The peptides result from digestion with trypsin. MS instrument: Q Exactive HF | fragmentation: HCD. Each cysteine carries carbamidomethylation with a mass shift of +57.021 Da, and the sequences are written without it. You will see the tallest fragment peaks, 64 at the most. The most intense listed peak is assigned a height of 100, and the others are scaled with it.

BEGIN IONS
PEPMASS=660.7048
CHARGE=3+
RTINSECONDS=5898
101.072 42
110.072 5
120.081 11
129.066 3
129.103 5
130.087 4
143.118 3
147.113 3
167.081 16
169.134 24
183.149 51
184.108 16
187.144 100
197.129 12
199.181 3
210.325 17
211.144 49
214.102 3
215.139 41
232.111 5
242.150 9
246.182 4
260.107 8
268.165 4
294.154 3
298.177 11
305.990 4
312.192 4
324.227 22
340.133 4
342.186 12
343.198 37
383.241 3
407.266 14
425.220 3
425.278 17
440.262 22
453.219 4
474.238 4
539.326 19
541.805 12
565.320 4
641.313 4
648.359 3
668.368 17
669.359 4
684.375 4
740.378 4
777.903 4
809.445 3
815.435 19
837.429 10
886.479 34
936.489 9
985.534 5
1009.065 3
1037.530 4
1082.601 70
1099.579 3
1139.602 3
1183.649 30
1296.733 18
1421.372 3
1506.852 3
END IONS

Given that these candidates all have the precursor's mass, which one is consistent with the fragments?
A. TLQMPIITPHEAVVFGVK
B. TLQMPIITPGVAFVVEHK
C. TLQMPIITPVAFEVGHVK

C, peptide TLQMPIITPVAFEVGHVK.

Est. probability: 0.99
Identified fragments: 147.113 (y1 +K), 246.182 (y2 +V), 383.241 (y3 +H), 440.262 (y4 +G), 539.326 (y5 +V), 668.368 (y6 +E), 815.435 (y7 +F), 886.479 (y8 +A), 1082.601 (y10 +PV), 541.805 (y10 2+), 1183.649 (y11 +T), 1296.733 (y12 +I), 215.139 (b2 +TL), 343.198 (b3 +Q), 474.238 (b4 +M), 684.375 (b6 +PI), 129.103 (y1-H2O), 130.087 (y1-NH3), 197.129 (b2-H2O), 187.144 (a2), 183.149 (internal-PI-CO), 211.144 (internal-PI), 232.111 (internal-QM-CO), 242.150 (internal-LQ), 260.107 (internal-QM), 268.165 (internal-PVA), 294.154 (internal-VGH), 298.177 (internal-TPV), 312.192 (internal-ITP), 324.227 (internal-PII), 342.186 (internal-MPI), 425.278 (internal-PIIT), 101.072 (immonium Q), 110.072 (immonium H), 120.081 (immonium F)